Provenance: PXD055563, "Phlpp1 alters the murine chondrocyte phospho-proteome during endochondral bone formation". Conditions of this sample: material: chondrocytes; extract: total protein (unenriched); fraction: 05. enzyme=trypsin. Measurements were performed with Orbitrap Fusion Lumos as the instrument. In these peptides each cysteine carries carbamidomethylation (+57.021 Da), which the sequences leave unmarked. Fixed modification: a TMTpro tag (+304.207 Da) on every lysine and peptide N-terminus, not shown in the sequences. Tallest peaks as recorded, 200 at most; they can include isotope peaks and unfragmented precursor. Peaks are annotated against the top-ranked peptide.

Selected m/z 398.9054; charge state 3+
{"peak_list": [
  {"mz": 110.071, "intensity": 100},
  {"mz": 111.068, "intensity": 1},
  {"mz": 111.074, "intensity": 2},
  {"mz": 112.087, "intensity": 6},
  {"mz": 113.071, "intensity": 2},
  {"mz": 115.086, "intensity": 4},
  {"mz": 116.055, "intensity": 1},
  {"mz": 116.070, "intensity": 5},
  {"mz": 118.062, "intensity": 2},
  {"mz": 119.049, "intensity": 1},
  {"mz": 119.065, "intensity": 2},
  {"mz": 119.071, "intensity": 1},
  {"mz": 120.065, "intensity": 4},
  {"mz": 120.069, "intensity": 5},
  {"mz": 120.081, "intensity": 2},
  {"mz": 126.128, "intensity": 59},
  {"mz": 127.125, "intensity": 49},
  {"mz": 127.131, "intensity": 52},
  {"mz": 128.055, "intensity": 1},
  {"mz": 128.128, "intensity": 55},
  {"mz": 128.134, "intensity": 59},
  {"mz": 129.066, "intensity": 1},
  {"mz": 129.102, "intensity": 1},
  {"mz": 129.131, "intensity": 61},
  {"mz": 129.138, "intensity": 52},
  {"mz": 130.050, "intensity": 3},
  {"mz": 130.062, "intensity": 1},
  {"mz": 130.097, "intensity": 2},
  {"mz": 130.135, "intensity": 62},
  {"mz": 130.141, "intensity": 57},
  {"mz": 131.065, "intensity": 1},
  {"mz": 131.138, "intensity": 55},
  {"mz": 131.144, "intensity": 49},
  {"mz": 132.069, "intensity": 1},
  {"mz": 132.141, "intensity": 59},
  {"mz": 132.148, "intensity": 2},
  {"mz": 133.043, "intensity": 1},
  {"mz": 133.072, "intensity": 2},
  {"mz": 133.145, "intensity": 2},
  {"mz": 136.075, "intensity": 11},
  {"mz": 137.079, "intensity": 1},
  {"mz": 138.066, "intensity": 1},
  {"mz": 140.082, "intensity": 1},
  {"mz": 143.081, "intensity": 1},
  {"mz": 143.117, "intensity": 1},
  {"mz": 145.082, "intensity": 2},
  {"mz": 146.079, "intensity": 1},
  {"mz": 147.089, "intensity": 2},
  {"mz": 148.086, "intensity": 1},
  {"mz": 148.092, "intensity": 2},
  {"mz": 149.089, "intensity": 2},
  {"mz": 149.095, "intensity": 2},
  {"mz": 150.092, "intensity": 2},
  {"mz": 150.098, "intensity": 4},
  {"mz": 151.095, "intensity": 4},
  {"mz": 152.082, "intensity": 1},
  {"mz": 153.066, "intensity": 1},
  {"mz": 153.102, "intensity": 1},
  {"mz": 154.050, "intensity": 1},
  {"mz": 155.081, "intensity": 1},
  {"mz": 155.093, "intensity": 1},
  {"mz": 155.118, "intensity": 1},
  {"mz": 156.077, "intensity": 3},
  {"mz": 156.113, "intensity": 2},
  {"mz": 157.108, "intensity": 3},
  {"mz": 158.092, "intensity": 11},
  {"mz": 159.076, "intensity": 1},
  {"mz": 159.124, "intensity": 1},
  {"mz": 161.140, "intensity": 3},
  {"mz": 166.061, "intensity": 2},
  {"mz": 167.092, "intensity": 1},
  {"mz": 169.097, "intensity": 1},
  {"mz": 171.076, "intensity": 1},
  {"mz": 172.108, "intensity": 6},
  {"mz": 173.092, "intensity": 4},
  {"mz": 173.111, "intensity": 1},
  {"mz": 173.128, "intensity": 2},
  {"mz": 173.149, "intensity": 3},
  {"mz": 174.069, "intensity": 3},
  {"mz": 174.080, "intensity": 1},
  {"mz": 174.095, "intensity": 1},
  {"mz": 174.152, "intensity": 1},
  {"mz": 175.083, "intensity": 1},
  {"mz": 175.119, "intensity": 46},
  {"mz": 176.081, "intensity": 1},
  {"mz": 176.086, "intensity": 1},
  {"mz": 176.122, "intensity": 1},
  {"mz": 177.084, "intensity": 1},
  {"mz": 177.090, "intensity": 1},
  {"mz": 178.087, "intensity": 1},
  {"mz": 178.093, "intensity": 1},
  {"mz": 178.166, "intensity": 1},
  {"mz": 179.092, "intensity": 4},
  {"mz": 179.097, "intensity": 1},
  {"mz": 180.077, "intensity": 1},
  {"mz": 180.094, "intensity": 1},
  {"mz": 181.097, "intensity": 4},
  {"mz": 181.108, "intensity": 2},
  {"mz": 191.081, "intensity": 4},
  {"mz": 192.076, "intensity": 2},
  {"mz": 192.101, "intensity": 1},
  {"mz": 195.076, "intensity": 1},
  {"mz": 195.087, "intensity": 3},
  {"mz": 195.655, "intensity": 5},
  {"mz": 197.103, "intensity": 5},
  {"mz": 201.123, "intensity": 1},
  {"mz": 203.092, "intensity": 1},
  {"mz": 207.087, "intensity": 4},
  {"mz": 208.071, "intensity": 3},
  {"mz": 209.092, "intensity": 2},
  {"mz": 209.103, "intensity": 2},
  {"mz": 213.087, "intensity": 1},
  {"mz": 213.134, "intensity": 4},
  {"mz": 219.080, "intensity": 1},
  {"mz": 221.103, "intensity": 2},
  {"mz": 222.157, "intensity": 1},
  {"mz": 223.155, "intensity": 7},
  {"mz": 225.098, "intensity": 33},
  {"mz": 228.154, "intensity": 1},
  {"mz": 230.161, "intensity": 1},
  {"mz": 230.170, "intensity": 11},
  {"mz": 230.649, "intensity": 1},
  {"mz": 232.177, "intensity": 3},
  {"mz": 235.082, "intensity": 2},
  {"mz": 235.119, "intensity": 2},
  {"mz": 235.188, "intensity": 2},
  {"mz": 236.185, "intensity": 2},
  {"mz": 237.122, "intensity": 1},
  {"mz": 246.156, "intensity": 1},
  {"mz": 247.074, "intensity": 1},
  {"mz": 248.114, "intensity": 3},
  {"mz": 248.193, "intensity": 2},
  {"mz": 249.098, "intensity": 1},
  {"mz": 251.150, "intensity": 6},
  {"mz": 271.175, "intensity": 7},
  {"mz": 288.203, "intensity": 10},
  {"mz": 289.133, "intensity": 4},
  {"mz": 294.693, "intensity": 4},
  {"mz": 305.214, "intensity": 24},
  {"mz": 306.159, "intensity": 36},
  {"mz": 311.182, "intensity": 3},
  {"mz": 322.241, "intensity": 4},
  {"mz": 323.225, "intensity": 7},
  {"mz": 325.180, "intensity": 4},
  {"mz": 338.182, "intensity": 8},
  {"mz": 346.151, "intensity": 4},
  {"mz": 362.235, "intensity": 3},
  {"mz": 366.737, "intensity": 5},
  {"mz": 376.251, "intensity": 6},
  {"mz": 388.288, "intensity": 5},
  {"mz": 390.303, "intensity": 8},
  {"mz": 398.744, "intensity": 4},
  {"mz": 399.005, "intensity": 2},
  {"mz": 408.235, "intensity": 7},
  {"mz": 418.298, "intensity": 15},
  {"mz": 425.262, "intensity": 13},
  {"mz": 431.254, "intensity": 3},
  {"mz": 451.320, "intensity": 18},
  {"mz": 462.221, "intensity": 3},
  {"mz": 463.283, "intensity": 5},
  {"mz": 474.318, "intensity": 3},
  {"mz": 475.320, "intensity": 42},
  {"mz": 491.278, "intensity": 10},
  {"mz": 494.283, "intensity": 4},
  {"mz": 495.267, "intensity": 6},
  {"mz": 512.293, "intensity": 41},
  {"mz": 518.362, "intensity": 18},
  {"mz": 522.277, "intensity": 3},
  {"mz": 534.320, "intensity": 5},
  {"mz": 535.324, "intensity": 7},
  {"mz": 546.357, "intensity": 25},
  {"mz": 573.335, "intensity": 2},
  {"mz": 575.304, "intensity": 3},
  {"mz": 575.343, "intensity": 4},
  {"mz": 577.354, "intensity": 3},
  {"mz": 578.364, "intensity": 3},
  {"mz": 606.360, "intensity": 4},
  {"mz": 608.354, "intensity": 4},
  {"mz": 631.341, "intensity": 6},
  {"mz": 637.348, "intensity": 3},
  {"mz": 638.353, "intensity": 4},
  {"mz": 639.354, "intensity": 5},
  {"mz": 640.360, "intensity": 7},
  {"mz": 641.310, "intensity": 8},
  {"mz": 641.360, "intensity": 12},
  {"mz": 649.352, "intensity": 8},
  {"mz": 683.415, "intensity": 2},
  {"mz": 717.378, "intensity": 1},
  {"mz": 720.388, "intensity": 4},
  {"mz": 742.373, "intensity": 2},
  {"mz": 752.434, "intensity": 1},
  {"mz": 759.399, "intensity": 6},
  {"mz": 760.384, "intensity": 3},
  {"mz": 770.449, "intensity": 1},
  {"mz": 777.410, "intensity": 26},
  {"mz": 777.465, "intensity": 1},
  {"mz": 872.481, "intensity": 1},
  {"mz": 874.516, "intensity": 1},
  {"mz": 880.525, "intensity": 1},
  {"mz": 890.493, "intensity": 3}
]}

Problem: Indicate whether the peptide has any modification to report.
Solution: The answer is no.

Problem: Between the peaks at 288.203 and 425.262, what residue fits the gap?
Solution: gap=137.059; residue=histidine (H); residue mass=137.059

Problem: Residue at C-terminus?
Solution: Arginine, symbol R.

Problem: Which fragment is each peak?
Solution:
y1 +R	175.119
y2 +I	288.203
y3 +H	425.262
y3 2+	213.134
y4 +S	512.293
y5 +H	649.352
y5 2+	325.180
y6 +A	720.388
y7 +G	777.410
b1 +I	418.298
b2 +G	475.320
b3 +A	546.357
b4 +H	683.415
b5 +S	770.449
y1-H2O	157.108
y1-NH3	158.092
y2-NH3	271.175
y3-NH3	408.235
y4-H2O	494.283
y4-NH3	495.267
y5-H2O	631.341
y7-H2O	759.399
y7-NH3	760.384
b5-H2O	752.434
a1	390.303
a3	518.362
int(GA)	129.066
int(AH-CO)	181.108
int(HS-CO)	197.103
int(HS-H2O)	207.087
int(AH)	209.103
int(HI-CO)	223.155
int(HS)	225.098
int(HI)	251.150
int(SHI)	338.182
imm(H)	110.071
imm(R-NH3)	112.087
cleaved tag	305.214
tag reporter	126.128
tag reporter	127.125
tag reporter	127.131
tag reporter	128.128
tag reporter	128.134
tag reporter	129.131
tag reporter	129.138
tag reporter	130.135
tag reporter	130.141
tag reporter	131.138
tag reporter	131.144
tag reporter	132.141
tag reporter	132.148
tag reporter	133.145
imm(H) 13C	111.074
y1 13C	176.122

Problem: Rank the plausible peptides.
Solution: IGAHSHIR
Chance of being right: 99%